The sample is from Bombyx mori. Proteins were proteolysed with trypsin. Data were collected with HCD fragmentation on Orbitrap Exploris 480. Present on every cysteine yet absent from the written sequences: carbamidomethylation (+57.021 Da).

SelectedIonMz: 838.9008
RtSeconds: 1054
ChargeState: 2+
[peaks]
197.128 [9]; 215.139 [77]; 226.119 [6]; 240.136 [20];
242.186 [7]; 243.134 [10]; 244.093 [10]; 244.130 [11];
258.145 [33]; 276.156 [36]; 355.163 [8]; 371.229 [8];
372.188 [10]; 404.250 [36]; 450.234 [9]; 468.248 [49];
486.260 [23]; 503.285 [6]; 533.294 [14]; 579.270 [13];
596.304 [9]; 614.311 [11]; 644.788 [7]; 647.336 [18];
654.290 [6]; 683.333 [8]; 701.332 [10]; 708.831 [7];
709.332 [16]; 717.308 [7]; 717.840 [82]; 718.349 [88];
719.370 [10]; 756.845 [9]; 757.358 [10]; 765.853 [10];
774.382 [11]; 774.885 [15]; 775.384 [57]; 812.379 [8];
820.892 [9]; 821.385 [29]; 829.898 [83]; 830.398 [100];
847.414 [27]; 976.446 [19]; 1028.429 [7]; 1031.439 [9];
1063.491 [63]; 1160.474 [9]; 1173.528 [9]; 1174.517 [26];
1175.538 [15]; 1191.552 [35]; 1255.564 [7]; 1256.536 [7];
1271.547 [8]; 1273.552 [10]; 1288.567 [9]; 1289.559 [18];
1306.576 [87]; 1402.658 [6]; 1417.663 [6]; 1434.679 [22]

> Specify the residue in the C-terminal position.
That is lysine (K).

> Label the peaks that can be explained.
a2 = 215.139, int IK = 242.186, b2 = 243.134, int DQ = 244.093, int KD = 244.130, y2-H2O = 258.145, y2 = 276.156, b3 = 371.229, int KDQ = 372.188, y3 = 404.250, b4-H2O = 468.248, b4 = 486.260, y4 = 533.294, b5-H2O = 596.304, b5 = 614.311, y11-H2O 2+ = 644.788, y5 = 647.336, b6-H2O = 683.333, b12 2+ = 701.332, y12-H2O 2+ = 708.831, y12-NH3 2+ = 709.332, y12 2+ = 717.840, b13-H2O 2+ = 756.845, b13 2+ = 765.853, y13 2+ = 774.382, y13 2+ isotope = 774.885, b7-H2O = 812.379, parent-H2O 2+ = 829.898, b7 = 830.398, y7 = 847.414, y9 = 1063.491, y10-H2O = 1173.528, y10-NH3 = 1174.517, y10 = 1191.552, b11-NH3 = 1256.536, b11 = 1273.552, y11-H2O = 1288.567, y11-NH3 = 1289.559, y11 = 1306.576, y12 = 1434.679

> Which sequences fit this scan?
1. EIKDQSEEANEKEK (prob. 0.99)

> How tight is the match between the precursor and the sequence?
Error in ppm: -1.8 (calculated m/z 838.9023).